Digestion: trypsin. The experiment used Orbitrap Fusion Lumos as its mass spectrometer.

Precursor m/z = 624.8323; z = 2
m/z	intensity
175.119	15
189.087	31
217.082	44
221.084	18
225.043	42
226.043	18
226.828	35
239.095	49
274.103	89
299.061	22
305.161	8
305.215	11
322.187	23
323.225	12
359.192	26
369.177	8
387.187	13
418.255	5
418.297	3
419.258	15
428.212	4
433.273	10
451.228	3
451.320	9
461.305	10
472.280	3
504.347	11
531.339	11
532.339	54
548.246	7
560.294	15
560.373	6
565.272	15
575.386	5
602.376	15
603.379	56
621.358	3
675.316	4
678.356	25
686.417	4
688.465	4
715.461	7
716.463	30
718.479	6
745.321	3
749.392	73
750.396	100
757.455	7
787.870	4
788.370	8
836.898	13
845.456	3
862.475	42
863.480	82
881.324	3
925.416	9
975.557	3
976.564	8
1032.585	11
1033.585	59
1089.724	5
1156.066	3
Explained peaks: 175.119: y1 +R, 322.187: y2 +F, 451.228: y3 +E, 565.272: y4 +N, 678.356: y5 +I, 749.392: y6 +A, 862.475: y7 +I, 975.557: y8 +L, 1032.585: y9 +G, 217.082: b2 +SE, 274.103: b3 +G, 387.187: b4 +L, 305.161: y2-NH3, 548.246: y4-NH3, 845.456: y7-NH3, 369.177: b4-H2O, 189.087: a2, 359.192: a4, 428.212: internal AINE
Putative IDs: {"SEGLIAINEFR": "confident"}
Chemical formula: C55H89N15O18; Calculated mass: 1247.6510 Da; Precursor error: -0.8 ppm; Explained intensity: 36%; Protein match: Small ribosomal subunit protein bS1 (rpsA, Q6MP05); Protein positions: 78-88; Organism: Bdellovibrio bacteriovorus; Order not fixed by the main ion series: S1-E2